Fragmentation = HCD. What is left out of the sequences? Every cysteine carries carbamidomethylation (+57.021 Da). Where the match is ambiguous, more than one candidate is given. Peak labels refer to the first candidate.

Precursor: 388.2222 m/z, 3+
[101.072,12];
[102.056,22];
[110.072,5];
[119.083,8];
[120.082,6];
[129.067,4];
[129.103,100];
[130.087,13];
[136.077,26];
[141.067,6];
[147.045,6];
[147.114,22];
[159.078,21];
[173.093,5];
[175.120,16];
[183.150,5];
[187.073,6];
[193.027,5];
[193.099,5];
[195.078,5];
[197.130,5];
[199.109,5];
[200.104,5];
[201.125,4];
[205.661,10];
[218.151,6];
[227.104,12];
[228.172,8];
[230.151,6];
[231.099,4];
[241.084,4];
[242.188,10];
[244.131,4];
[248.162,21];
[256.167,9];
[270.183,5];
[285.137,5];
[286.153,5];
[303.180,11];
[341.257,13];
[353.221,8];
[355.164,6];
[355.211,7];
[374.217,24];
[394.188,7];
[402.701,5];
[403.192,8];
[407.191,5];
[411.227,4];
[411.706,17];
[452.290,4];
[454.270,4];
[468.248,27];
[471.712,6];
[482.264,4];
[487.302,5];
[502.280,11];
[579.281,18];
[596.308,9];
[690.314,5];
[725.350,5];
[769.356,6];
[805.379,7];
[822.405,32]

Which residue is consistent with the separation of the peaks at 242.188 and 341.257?
Difference 99.069, in line with valine (V) (residue mass 99.068).

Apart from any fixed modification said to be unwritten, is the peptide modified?
No, there is none to report.

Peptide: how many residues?
10 residues long.

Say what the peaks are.
ion	m/z
y1 +K	147.114
y2 +T	248.162
y3 +Y	411.227
y4 +G	468.248
y5 +Q	596.308
y6 +E	725.350
y7 +P	822.405
y7^2	411.706
b2 +IK	242.188
b3 +V	341.257
y1-H2O	129.103
y1-NH3	130.087
y2-H2O	230.151
y5-NH3	579.281
y7-NH3	805.379
y7-H2O^2	402.701
y7-NH3^2	403.192
int PEQ	355.164
int KVPE	454.270
immonium Q	101.072
immonium E	102.056
immonium Y	136.077

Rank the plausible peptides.
IKVPEQGYTK - almost certain, 99%

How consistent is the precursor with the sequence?
m/z (calc) = 388.2204; error = +4.6 ppm.

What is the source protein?
Small proline-rich protein 3 (SPRR3, Q9UBC9), residues 131 to 140.

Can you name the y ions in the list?
y1, y2, y3, y4, y5, y6 and y7.

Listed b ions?
b2 and b3.